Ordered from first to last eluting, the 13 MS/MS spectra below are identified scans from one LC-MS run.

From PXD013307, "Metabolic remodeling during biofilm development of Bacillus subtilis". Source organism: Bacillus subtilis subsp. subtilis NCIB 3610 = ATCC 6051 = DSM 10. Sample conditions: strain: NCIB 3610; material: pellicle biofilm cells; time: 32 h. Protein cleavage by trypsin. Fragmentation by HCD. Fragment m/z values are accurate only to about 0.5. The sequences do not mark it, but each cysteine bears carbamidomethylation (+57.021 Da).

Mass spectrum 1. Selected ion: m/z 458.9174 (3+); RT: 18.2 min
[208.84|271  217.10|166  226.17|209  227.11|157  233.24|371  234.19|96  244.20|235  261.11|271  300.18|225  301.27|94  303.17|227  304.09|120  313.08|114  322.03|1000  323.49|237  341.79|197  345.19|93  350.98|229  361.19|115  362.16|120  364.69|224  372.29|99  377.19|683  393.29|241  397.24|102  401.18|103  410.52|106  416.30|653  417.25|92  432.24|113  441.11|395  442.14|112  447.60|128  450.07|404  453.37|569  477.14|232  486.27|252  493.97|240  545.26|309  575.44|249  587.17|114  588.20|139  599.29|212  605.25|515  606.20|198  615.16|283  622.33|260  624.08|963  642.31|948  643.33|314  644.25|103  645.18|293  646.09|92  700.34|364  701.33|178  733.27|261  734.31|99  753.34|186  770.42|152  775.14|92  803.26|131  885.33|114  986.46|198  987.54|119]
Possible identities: {"KPYTDQPEIKR": 0.99}
Monoisotopic mass: 1373.7303 Da | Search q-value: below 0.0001 | From protein: Uncharacterized zinc protease YmfH (ymfH, O31766) | Organism: Bacillus subtilis | Observed mass: 1373.730 Da
Assignments: y2 = 303.17, y3 = 416.30, y4 = 545.26, y5 = 642.31, y5(2+) = 322.03, y6 = 770.42, y7 = 885.33, y8 = 986.46, y8(2+) = 493.97, y9(2+) = 575.44, y10(2+) = 624.08, b2 = 226.17, b5 = 605.25, b6 = 733.27, b5-18 = 587.17, a3 = 361.19, y3 iso1 = 417.25, b5 iso1 = 606.20, y5 iso1 = 643.33, b6 iso1 = 734.31, y8 iso1 = 987.54

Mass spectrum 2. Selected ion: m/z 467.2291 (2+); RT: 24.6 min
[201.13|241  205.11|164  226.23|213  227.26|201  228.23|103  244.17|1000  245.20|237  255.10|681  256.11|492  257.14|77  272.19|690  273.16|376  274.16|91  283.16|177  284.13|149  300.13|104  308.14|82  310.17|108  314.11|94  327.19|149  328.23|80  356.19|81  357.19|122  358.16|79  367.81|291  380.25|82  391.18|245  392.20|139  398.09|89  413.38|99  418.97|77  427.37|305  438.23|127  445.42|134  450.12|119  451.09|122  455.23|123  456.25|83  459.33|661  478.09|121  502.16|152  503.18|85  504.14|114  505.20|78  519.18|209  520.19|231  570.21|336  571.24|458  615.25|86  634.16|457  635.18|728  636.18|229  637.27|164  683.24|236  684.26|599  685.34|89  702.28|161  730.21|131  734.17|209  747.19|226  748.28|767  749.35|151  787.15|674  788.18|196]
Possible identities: {"WLDQM[Oxidation]PK": 0.99}
Monoisotopic mass: 932.4426 Da | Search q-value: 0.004 | From protein: Zinc chaperone YciC (yciC, P94400) | Organism: Bacillus subtilis | Observed mass: 932.444 Da
Assignments: y2 = 244.17, y3 = 391.18, y4 = 519.18, y5 = 634.16, y6 = 747.19, b2 = 300.13, b6 = 787.15, a2 = 272.19, b6 iso1 = 788.18

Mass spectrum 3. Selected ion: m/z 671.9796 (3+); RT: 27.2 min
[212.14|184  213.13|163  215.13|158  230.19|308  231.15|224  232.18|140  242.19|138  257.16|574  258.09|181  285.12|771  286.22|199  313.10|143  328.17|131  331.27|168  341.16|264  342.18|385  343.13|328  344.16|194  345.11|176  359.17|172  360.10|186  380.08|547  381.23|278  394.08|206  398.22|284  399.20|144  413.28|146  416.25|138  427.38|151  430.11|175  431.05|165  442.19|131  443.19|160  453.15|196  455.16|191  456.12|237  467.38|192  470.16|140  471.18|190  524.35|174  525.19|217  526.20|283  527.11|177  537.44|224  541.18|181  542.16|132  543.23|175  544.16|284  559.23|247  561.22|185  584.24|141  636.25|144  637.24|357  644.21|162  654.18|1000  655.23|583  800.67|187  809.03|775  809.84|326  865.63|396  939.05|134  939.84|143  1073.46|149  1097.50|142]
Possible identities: {"HFIPNGNADDLEAECRR": 0.90}
Monoisotopic mass: 2012.9123 Da | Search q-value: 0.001 | From protein: Glucosamine-6-phosphate deaminase 1 (nagB, O35000) | Organism: Bacillus subtilis | Observed mass: 2012.917 Da
Assignments: y2 = 331.27, y8(2+) = 525.19, y14(2+) = 809.03, y15(2+) = 865.63, y16(2+) = 939.05, b2 = 285.12, b3 = 398.22, b10(2+) = 541.18, a2 = 257.16, y7(2+) or a4 = 467.38

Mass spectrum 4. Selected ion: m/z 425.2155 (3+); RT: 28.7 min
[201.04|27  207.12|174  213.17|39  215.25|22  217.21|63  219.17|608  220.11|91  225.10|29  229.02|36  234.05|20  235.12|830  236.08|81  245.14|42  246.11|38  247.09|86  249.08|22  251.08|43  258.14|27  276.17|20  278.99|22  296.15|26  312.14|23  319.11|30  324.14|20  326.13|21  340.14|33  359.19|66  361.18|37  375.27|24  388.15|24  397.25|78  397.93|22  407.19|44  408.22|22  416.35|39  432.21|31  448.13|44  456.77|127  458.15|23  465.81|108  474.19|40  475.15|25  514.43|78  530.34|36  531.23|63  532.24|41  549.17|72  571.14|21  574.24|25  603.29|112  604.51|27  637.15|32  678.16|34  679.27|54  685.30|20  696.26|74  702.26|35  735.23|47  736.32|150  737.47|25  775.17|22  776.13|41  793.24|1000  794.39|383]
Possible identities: {"FVPHPFTSGER": 0.99}
Monoisotopic mass: 1272.6251 Da | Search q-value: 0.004 | From protein: Surfactin synthase subunit 1 (srfAA, P27206) | Organism: Bacillus subtilis | Observed mass: 1272.625 Da
Assignments: y3 = 361.18, y4 = 448.13, y5 = 549.17, y6 = 696.26, y7 = 793.24, y8(2+) = 465.81, b2 = 247.09, y8-18(2+) = 456.77, b2-18 = 229.02, b3-18 = 326.13, a2 = 219.17, y7 iso1 = 794.39

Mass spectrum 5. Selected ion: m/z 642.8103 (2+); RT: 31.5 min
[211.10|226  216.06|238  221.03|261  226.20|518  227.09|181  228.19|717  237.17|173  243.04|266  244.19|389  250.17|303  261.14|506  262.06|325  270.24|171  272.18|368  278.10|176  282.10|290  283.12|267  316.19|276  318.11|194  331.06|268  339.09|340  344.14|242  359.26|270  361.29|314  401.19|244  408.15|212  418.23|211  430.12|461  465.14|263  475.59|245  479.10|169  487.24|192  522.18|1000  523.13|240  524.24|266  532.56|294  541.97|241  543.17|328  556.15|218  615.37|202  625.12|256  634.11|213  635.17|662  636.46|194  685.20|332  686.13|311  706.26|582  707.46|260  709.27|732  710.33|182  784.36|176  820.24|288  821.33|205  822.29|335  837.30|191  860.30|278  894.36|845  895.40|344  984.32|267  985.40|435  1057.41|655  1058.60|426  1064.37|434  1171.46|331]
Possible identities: {"INYGQGQYWR": 0.99}
Monoisotopic mass: 1283.6047 Da | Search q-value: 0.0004 | From protein: Uncharacterized protein YlqB (ylqB, O31737) | Organism: Bacillus subtilis | Observed mass: 1283.606 Da
Assignments: y2 = 361.29, y3 = 524.24, y5 = 709.27, y6 = 837.30, y7 = 894.36, y8 = 1057.41, y9 = 1171.46, b2 = 228.19, y2-17 = 344.14, b2-17 = 211.10, b4-18 = 430.12, y5 iso1 = 710.33, y7 iso1 = 895.40, y8 iso1 = 1058.60

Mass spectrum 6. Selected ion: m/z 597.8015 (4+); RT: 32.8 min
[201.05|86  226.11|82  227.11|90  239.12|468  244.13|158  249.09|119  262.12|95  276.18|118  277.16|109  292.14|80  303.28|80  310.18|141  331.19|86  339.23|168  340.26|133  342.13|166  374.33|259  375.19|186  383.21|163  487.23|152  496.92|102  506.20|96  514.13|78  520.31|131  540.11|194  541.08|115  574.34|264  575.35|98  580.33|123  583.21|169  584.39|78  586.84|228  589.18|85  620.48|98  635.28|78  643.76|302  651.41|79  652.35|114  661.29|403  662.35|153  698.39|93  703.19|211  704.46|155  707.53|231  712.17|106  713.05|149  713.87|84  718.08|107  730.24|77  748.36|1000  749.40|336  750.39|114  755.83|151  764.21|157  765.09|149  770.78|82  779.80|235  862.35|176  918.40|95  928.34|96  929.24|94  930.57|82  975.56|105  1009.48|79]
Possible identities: {"THADDYKPEDLQNISSSIAKR": 0.99}
Monoisotopic mass: 2387.1717 Da | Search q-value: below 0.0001 | From protein: Protein hit (hit, O07513) | Organism: Bacillus subtilis | Observed mass: 2387.177 Da
Assignments: y2 = 303.28, y3 = 374.33, y4 = 487.23, y4(2+) = 244.13, y5 = 574.34, y6 = 661.29, y6(2+) = 331.19, y7 = 748.36, y9 = 975.56, y14(2+) = 779.80, b2 = 239.12, b3 = 310.18, b5 = 540.11, b6 = 703.19, b8 = 928.34, b10(2+) = 586.84, b11(2+) = 643.76, b12(2+) = 707.53, b13(2+) = 764.21, b3-18 = 292.14, b12-18(2+) = 698.39, y5 iso1 = 575.35, y6 iso1 = 662.35, y7 iso1 = 749.40

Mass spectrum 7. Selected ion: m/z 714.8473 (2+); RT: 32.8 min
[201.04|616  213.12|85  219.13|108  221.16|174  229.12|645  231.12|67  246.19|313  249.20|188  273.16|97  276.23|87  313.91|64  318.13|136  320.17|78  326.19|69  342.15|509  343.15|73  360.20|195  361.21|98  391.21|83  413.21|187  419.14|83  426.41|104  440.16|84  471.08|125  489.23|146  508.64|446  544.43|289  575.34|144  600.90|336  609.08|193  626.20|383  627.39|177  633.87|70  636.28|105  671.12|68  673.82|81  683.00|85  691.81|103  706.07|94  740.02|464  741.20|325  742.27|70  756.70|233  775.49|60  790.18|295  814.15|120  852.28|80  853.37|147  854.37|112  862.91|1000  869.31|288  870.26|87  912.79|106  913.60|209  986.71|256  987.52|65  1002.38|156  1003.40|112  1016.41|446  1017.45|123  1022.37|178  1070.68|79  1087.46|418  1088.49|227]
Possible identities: {"DILAFQDHEGQR": 0.99}
Monoisotopic mass: 1427.6793 Da | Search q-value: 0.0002 | From protein: Putative ring-cleaving dioxygenase MhqA (mhqA, O34689) | Organism: Bacillus subtilis | Observed mass: 1427.680 Da
Assignments: y3 = 360.20, y4 = 489.23, y5 = 626.20, y7 = 869.31, y8 = 1016.41, y8(2+) = 508.64, y9 = 1087.46, y9(2+) = 544.43, y10(2+) = 600.90, b2 = 229.12, b3 = 342.15, b4 = 413.21, y7-17 = 852.28, a2 = 201.04, a7 = 775.49, parent-18(2+) = 706.07, y5 iso1 = 627.39, y7 iso1 = 870.26, y8 iso1 = 1017.45, y9 iso1 = 1088.49

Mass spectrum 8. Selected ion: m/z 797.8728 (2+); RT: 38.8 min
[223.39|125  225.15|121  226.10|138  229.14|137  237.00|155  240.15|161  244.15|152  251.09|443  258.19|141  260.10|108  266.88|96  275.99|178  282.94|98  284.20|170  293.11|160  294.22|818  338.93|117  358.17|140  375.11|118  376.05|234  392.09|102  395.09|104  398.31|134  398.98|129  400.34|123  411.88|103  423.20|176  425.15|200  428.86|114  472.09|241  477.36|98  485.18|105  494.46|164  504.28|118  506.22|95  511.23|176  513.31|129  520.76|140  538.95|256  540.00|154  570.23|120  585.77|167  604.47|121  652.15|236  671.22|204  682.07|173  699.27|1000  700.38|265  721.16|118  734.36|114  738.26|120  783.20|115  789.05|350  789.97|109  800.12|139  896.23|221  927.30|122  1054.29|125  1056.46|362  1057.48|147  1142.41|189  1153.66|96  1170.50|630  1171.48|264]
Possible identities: {"RENLGEPMENMFK": 0.99}
Monoisotopic mass: 1593.7279 Da | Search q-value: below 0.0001 | From protein: UDP-N-acetylglucosamine 2-epimerase (mnaA, P39131) | Organism: Bacillus subtilis | Observed mass: 1593.731 Da
Assignments: y2 = 294.22, y3 = 425.15, y7 = 896.23, b5 = 570.23, b6 = 699.27, b8 = 927.30, b9 = 1056.46, b10 = 1170.50, a2 = 258.19, a4 = 485.18, b4 or y8(2+) = 513.31, parent-18(2+) = 789.05, b6 iso1 = 700.38, b9 iso1 = 1057.48, b10 iso1 = 1171.48

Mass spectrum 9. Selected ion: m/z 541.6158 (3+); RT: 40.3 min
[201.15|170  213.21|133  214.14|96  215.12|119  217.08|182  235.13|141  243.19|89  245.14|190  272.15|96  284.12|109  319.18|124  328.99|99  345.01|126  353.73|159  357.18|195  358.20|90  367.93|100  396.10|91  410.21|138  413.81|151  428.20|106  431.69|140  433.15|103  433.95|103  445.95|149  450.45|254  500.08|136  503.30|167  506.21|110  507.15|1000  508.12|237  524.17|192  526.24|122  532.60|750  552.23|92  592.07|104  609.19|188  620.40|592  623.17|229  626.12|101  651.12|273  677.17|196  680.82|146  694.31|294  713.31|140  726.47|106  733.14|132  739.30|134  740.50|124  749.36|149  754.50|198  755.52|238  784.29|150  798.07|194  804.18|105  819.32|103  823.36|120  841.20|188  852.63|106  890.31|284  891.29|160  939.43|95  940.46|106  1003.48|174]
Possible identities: {"QVHDEPIAIIGMSGR": 0.99}
Monoisotopic mass: 1621.8246 Da | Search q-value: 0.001 | From protein: Polyketide synthase PksM (pksM, P40872) | Organism: Bacillus subtilis | Observed mass: 1621.826 Da
Assignments: y3 = 319.18, y5 = 507.15, y6 = 620.40, b5 = 609.19, b6(2+) = 353.73, b7 = 819.32, b7(2+) = 410.21, b8 = 890.31, b8(2+) = 445.95, b9 = 1003.48, y4-17 = 433.15, y5 iso1 = 508.12, b8 iso1 = 891.29

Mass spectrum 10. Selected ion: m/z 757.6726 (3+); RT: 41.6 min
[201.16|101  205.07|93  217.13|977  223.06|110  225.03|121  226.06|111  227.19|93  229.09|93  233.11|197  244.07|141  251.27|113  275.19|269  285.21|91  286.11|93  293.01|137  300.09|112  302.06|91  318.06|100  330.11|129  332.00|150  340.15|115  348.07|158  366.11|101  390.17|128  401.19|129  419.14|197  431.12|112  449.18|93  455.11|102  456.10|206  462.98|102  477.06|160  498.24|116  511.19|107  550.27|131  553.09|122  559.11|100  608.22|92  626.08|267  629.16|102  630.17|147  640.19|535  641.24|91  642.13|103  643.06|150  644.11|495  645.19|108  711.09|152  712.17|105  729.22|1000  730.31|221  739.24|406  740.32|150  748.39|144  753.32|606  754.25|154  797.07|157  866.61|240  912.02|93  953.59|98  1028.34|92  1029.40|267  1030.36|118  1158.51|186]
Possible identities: {"SEMTDDSPSYEYLLSYDKK": 0.99}
Monoisotopic mass: 2269.9937 Da | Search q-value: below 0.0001 | From protein: Uncharacterized membrane protein YvbJ (yvbJ, O32247) | Organism: Bacillus subtilis | Observed mass: 2269.996 Da
Assignments: y2 = 275.19, y3 = 390.17, y4 = 553.09, y5 = 640.19, y6 = 753.32, y7 = 866.61, y8 = 1029.40, y9 = 1158.51, y13(2+) = 797.07, y15(2+) = 912.02, y16(3+) = 642.13, b2 = 217.13, b3 = 348.07, b4 = 449.18, b3-18 = 330.11, b4-18 = 431.12, y5 iso1 = 641.24, y6 iso1 = 754.25, y8 iso1 = 1030.36

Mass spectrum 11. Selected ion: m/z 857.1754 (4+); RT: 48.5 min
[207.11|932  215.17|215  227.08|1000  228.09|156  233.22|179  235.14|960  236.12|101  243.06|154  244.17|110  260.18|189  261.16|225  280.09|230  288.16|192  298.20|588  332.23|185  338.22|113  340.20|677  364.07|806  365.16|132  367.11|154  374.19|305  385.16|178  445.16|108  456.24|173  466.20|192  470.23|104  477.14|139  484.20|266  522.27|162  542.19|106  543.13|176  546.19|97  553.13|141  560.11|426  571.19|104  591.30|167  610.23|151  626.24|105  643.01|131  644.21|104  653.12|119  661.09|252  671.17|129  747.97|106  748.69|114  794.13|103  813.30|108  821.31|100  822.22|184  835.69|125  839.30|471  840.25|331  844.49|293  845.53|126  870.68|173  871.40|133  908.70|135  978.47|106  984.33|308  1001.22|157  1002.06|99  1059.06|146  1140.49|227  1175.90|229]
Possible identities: {"AYELPELPYAYDALEPHIDKETMTIHHTK": 0.90}
Monoisotopic mass: 3424.6649 Da | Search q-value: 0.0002 | From protein: Superoxide dismutase [Mn] (sodA, P54375) | Organism: Bacillus subtilis | Observed mass: 3424.672 Da
Assignments: y3 = 385.16, y4 = 522.27, y14(2+) = 844.49, y17(2+) = 1001.22, y19(2+) = 1140.49, y20(2+) = 1175.90, b2 = 235.14, b3 = 364.07, b4 = 477.14, y3-18 = 367.11, a2 = 207.11, b3 iso1 = 365.16

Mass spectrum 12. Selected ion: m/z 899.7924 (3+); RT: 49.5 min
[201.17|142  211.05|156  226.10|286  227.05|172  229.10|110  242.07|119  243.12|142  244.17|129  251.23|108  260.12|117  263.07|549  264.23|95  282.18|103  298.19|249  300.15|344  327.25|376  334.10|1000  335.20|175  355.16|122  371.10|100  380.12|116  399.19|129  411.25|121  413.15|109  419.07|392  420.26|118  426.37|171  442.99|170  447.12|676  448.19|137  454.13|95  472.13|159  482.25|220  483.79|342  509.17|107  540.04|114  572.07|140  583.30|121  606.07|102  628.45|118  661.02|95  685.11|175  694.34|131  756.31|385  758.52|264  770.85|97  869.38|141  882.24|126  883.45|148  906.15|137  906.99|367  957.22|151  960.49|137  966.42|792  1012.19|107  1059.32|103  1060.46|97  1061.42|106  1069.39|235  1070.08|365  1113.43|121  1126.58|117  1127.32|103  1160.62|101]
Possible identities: {"DM[Oxidation]AILPQTPEAPSGLTVHELVSYGR": 0.90}
Monoisotopic mass: 2696.3480 Da | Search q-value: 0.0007 | From protein: Iron(3+)-hydroxamate import ATP-binding protein FhuC (fhuC, P49938) | Organism: Bacillus subtilis | Observed mass: 2696.355 Da
Assignments: y4 = 482.25, y6 = 694.34, y8 = 960.49, y10 = 1160.62, y18(2+) = 957.22, y21(2+) = 1126.58, b2 = 263.07, b3 = 334.10, b4 = 447.12, b9-17 = 966.42, b17(2+) or b8-17 = 869.38, b20(2+) or y9 = 1059.32, b4 iso1 = 448.19

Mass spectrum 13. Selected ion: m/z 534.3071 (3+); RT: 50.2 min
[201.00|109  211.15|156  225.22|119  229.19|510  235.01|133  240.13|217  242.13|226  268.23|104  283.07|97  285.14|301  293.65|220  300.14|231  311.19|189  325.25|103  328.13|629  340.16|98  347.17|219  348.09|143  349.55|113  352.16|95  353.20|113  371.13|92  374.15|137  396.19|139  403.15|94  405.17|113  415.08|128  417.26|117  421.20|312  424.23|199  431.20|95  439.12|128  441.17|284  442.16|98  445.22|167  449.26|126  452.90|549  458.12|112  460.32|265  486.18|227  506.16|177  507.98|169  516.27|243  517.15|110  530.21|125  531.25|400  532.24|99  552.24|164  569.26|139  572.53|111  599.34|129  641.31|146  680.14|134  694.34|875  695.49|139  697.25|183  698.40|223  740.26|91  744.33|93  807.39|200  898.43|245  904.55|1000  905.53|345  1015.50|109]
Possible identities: {"NGGVLQQPLYALTVK": 0.99}
Monoisotopic mass: 1599.8984 Da | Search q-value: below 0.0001 | From protein: General stress protein Ctc (ctc, P14194) | Organism: Bacillus subtilis | Observed mass: 1599.899 Da
Assignments: y3 = 347.17, y4 = 460.32, y5 = 531.25, y6 = 694.34, y7 = 807.39, y8 = 904.55, y8(2+) = 452.90, y14(2+) = 744.33, b4 = 328.13, b5 = 441.17, b6 = 569.26, b6(2+) = 285.14, b7 = 697.25, b6-17 = 552.24, b7-18(2+) = 340.16, b9-18(2+) = 445.22, a3 = 201.00, a4 = 300.14, b3 or y2-17 = 229.19, b5 iso1 = 442.16, y5 iso1 = 532.24, y6 iso1 = 695.49, y8 iso1 = 905.53